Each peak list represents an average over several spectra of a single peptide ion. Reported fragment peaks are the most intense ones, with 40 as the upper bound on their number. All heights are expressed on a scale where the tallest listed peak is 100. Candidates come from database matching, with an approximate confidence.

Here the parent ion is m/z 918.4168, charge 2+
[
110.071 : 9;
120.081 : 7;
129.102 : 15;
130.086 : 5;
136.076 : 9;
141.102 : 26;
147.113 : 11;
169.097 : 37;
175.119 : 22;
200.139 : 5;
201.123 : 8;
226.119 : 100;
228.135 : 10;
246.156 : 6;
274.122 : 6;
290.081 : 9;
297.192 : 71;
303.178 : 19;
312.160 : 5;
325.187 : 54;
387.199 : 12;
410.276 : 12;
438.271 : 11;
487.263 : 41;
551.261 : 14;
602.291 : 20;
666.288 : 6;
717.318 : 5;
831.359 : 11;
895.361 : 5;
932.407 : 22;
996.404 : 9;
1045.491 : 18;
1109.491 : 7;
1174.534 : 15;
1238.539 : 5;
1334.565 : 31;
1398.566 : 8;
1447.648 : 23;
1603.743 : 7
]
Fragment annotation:
| m/z | ion |
|---|---|
| 175.119 | y1 |
| 246.156 | y2 |
| 551.261 | y5 |
| 666.288 | y6 |
| 895.361 | y8 |
| 996.404 | y9 |
| 1109.491 | y10 |
| 1238.539 | y11 |
| 1398.566 | y12 |
| 169.097 | b2 |
| 226.119 | b3 |
| 325.187 | b4 |
| 438.271 | b5 |
| 487.263 | y5-CH4SO |
| 602.291 | y6-CH4SO |
| 717.318 | y7-CH4SO |
| 831.359 | y8-CH4SO |
| 932.407 | y9-CH4SO |
| 1045.491 | y10-CH4SO |
| 1174.534 | y11-CH4SO |
| 1334.565 | y12-CH4SO |
| 1447.648 | y13-CH4SO |
| 1603.743 | y15-CH4SO |
| 141.102 | a2 |
| 297.192 | a4 |
| 410.276 | a5 |
| 228.135 | AGV internal |
| 274.122 | LC[Carbamidomethyl] internal |
| 290.081 | C[Carbamidomethyl]E internal |
Sequence: PAGVLC[Carbamidomethyl]ELTNDDGTM[Oxidation]AR
Estimated confidence: confident, 99%
Alternatives: none
Modified residues: carbamidomethylation on C6 and oxidation on M15
Formula: C73H122N22O29S2
Share of listed intensity explained: 85%
Protein: 3,4-dihydroxy-2-butanone 4-phosphate synthase (ribB, P0A7J0)
Residues: 168-184
Taxon: Escherichia coli

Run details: The origin of the sample is Escherichia coli. Note that fragmentation was by HCD.